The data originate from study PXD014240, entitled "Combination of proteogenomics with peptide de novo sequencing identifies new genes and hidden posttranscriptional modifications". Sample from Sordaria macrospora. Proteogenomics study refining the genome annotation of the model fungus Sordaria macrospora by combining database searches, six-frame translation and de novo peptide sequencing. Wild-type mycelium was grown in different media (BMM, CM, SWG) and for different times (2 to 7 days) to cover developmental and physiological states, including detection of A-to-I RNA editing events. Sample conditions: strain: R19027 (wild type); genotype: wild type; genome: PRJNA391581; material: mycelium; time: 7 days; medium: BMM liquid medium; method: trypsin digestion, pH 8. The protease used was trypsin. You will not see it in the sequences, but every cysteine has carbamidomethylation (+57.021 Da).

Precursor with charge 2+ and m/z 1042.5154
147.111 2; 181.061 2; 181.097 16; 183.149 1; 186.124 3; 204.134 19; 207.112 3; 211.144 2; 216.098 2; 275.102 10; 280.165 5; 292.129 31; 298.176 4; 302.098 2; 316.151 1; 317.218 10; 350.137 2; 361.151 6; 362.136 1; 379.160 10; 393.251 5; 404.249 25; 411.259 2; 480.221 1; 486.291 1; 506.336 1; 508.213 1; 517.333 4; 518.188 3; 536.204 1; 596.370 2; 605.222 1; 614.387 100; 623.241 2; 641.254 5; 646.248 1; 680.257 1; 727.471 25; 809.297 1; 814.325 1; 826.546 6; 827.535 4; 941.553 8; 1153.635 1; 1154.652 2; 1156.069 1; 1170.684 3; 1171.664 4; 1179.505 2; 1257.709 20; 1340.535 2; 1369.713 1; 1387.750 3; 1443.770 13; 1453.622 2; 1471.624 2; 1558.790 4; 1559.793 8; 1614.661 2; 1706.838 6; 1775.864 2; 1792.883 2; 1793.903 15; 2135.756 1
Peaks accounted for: 147.111 = y1, 183.149 = int LP-CO, 186.124 = y2-H2O, 204.134 = y2, 211.144 = int LP, 216.098 = int QS, 275.102 = b2-NH3, 280.165 = int PLS-H2O, 292.129 = b2, 298.176 = int PLS, 302.098 = int DGE, 316.151 = int TDV, 317.218 = y3, 350.137 = int SFD, 361.151 = b3-H2O, 362.136 = b3-NH3, 379.160 = b3, 404.249 = y4, 411.259 = int LPLS, 508.213 = b4-H2O, 517.333 = y5, 596.370 = y6-H2O, 614.387 = y6, 623.241 = b5-H2O, 641.254 = b5, 680.257 = b6-H2O, 727.471 = y7, 826.546 = y8, 941.553 = y9, 1153.635 = y11-NH3, 1170.684 = y11, 1257.709 = y12, 1340.535 = b12-NH3, 1369.713 = y13-NH3, 1443.770 = y14, 1453.622 = b13-NH3, 1558.790 = y15, 1775.864 = y17-NH3, 1792.883 = y17
Match: YQSFDGESQTDVLPLSIGK (0.99)
Molecular formula: C92H142N22O33; Calculated monoisotopic mass: 2083.0110 Da; Precursor mass error: +2.5 ppm; Explained intensity: 79%; Bond coverage: 15 of 18; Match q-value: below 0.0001; From protein: USP domain-containing protein (SMACR_06496, A0A8S8ZJD6); Protein positions: 1072-1090; Species: Sordaria macrospora; Precursor neutral mass: 2083.016 Da; Stretches of unproven order: Y1-Q2, G6-E7, Q9-T10